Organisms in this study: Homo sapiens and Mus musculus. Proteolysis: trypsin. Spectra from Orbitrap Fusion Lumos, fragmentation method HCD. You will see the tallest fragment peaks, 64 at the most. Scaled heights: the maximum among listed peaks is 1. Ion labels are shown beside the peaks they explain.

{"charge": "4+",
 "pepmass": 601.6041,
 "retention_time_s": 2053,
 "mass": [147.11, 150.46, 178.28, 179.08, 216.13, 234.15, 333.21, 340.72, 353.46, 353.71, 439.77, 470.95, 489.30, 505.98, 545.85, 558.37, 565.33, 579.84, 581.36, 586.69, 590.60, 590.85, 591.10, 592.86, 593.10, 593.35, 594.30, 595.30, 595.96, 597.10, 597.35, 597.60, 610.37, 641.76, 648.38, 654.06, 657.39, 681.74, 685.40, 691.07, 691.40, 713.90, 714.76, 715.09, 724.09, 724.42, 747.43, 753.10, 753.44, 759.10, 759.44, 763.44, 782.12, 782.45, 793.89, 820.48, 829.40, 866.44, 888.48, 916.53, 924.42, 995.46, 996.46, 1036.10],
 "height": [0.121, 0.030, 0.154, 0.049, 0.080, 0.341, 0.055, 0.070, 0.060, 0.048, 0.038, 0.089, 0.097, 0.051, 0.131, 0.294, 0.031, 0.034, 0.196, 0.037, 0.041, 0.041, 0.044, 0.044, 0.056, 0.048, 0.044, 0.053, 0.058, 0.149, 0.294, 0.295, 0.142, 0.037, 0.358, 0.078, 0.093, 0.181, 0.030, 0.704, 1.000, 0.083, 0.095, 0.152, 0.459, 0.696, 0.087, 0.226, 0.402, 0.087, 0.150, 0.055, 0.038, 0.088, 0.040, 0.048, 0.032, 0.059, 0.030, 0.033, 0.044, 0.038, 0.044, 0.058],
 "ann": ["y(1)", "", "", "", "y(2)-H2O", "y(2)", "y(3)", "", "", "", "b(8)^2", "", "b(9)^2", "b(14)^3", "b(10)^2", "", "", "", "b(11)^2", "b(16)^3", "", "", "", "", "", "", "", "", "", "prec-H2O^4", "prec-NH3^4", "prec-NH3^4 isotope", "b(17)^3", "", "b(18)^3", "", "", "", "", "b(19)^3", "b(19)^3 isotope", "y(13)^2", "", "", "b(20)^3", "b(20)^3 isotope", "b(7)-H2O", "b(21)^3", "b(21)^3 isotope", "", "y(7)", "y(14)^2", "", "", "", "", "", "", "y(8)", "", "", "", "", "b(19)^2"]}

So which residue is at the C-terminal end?
Lysine, symbol K.

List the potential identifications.
RGRAPQVLVLAPTRELANQVSK
Confidence in the match: 0.99

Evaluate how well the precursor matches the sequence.
Against the calculated m/z of 601.6040, the error is +0.1 ppm.

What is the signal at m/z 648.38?
Ion b(18)^3 is the peak at m/z 648.38: the first 18 residues (RGRAPQVLVLAPTRELAN), charge 3+.